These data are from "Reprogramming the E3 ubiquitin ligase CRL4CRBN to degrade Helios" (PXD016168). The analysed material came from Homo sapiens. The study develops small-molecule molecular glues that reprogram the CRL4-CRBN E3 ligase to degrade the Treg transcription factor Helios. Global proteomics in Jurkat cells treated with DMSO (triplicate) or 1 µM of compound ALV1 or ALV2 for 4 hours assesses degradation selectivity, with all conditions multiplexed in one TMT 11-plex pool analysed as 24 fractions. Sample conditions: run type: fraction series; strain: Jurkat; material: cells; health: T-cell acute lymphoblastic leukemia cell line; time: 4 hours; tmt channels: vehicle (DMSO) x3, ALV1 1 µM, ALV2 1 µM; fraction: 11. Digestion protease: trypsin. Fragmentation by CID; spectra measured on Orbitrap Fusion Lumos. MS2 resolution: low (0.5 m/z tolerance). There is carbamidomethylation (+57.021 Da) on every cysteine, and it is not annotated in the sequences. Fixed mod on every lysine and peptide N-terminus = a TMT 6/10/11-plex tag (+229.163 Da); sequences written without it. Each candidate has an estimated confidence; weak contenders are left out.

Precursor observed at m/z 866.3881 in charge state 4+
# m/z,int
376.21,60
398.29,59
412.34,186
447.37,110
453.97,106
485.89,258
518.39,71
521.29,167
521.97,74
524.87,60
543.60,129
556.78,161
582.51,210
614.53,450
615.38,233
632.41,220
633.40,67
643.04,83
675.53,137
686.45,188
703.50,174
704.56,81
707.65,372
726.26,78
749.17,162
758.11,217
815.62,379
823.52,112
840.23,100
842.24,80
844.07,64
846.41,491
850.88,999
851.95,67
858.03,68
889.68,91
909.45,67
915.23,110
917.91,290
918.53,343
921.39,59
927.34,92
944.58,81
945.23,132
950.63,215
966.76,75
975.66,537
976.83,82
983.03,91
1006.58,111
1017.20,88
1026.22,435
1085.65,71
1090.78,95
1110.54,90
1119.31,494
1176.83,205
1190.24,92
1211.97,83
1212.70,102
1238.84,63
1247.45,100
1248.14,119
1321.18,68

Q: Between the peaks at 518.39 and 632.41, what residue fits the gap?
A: Here the gap is 114.02, a match for asparagine (N) with its residue mass of 114.04.

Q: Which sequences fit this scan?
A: QAGEAHM(ox)AADGETNGSCENSDASSHANAAK
Conf.: confident

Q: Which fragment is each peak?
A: {"376.21": "y1", "412.34": "b6²⁺ or b2-NH3", "447.37": "y2", "485.89": "b7²⁺", "518.39": "y3", "521.29": "b8²⁺", "556.78": "b9²⁺", "614.53": "b10²⁺", "632.41": "y4", "633.40": "y4 isotope", "643.04": "b11²⁺", "686.45": "b5", "703.50": "y5", "704.56": "y5 isotope", "707.65": "b12²⁺", "758.11": "b13²⁺", "823.52": "b6 or y6-NH3", "889.68": "y15²⁺", "917.91": "y16²⁺", "1085.65": "y9", "1211.97": "y22²⁺", "1247.45": "y23²⁺"}